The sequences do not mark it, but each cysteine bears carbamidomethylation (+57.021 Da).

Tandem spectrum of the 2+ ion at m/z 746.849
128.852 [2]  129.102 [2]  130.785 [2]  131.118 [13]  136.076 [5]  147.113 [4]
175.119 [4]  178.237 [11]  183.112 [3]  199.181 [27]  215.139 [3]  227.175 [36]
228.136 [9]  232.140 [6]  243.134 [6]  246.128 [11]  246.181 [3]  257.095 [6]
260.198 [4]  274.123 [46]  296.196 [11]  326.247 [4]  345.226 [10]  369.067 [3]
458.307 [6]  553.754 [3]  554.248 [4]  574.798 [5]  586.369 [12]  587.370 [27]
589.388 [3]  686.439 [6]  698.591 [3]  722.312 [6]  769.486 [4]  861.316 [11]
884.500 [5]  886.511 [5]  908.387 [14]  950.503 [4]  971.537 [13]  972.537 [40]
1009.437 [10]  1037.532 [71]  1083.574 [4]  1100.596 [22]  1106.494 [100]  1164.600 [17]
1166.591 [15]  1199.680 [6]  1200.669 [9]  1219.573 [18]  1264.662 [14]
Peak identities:
* 147.113 = y1 +K
* 246.181 = y2 +V
* 722.312 = y6
* 908.387 = y7 +W
* 1009.437 = y8 +T
* 1106.494 = y9 +P
* 553.754 = y9(2+)
* 1219.573 = y10 +L
* 274.123 = b2 +LC
* 129.102 = y1-H2O
* 246.128 = a2
Ranked matches:
- LCLPTWCSNDVK (very high)
Molecular formula: C64H101N17O20S2
Matched intensity: 32%
Cleavages seen: 7 of 11
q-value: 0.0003

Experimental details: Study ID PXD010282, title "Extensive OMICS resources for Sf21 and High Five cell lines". The study's record names Spodoptera frugiperda and Trichoplusia ni. The sample: strain: High Five; material: cells; extract: tryptic peptides, high pH reversed-phase prefractionated; method: MaxQuant Andromeda peak list, HCD FTMS. Peptides were generated by digestion with trypsin. Fragment peaks have been charge-reduced to 1+ wherever their charge could be determined.